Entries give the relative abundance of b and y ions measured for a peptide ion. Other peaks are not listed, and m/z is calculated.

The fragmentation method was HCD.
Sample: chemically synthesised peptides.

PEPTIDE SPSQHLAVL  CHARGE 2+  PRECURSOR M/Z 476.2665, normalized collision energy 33
132.10 54 y(1)
185.09 24 b(2)
231.17 40 y(2)
269.12 11 b(5)++
272.12 2 b(3)
325.67 47 b(6)++
361.19 58 b(7)++
400.18 6 b(4)
410.72 5 b(8)++
432.75 9 y(8)++
537.24 62 b(5)
552.35 5 y(5)
650.33 41 b(6)
721.36 100 b(7)
767.44 8 y(7)
820.43 17 b(8)
864.49 2 y(8)

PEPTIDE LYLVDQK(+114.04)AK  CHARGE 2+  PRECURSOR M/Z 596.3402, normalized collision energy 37
147.11 12 y(1)
218.15 10 y(2)
277.15 100 b(2)
390.24 10 b(3)
460.29 30 y(3)
588.35 28 y(4)
703.37 69 y(5)
802.44 72 y(6)
915.53 69 y(7)
1078.59 11 y(8)

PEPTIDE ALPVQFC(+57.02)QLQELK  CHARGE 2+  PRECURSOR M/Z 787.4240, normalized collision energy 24
147.11 3 y(1)
185.13 3 b(2)
260.20 3 y(2)
282.18 3 b(3)
381.25 2 b(4)
389.24 3 y(3)
509.31 1 b(5)
517.30 3 y(4)
597.30 4 y(9)++
630.38 1 y(5)
656.38 1 b(6)
695.36 100 y(11)++
751.91 1 y(12)++
758.44 1 y(6)
918.47 4 y(7)
1065.54 6 y(8)
1193.60 6 y(9)
1292.67 1 y(10)
1389.72 3 y(11)

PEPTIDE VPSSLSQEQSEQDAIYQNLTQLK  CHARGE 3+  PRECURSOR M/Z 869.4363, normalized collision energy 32
147.11 22 y(1)
197.13 7 b(2)
260.20 22 y(2)
388.26 13 y(3)
484.28 17 b(5)
489.30 32 y(4)
571.31 6 b(6)
602.39 9 y(5)
699.37 23 b(7)
716.43 33 y(6)
828.41 24 b(8)
844.49 29 y(7)
956.47 36 b(9)
1007.55 100 y(8)
1043.50 16 b(10)
1120.64 32 y(9)
1172.54 17 b(11)
1191.67 8 y(10)
1300.60 6 b(12)
1306.70 10 y(11)
1415.63 9 b(13)
1486.67 14 b(14)

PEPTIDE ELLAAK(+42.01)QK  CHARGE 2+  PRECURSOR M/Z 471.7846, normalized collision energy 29
147.11 8 y(1)
243.13 36 b(2)
275.17 14 y(2)
294.18 5 y(5)++
350.72 13 y(6)++
356.22 5 b(3)
445.28 30 y(3)
516.31 69 y(4)
587.35 100 y(5)
700.44 57 y(6)
813.52 1 y(7)

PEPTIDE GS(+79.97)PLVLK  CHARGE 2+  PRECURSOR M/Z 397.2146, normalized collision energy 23
147.11 53 y(1)
225.03 39 b(2)
260.20 32 y(2)
285.20 38 y(5)++
359.27 18 y(3)
435.16 2 b(4)
472.35 25 y(4)
569.40 100 y(5)

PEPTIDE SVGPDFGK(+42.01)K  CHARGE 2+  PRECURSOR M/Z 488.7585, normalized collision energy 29
147.11 4 y(1)
187.11 28 b(2)
244.13 6 b(3)
317.22 3 y(2)
367.20 29 y(6)++
374.24 12 y(3)
395.71 43 y(7)++
445.24 2 y(8)++
521.31 19 y(4)
636.34 21 y(5)
733.39 15 y(6)
790.41 100 y(7)

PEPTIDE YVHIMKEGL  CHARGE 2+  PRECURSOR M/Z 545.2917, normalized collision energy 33
132.10 10 y(1)
189.12 11 y(2)
263.14 5 b(2)
400.20 33 b(3)
414.23 100 y(7)++
446.26 16 y(4)
463.76 7 y(8)++
513.28 8 b(4)
577.30 33 y(5)
644.32 4 b(5)
690.39 29 y(6)
827.44 27 y(7)
901.46 2 b(7)
926.51 2 y(8)

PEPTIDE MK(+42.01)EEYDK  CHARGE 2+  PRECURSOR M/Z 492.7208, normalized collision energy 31
147.11 34 y(1)
262.14 38 y(2)
302.15 49 b(2)
425.20 42 y(3)
427.20 22 y(6)++
431.20 19 b(3)
554.25 27 y(4)
560.24 10 b(4)
683.29 100 y(5)
838.33 1 b(6)
853.39 83 y(6)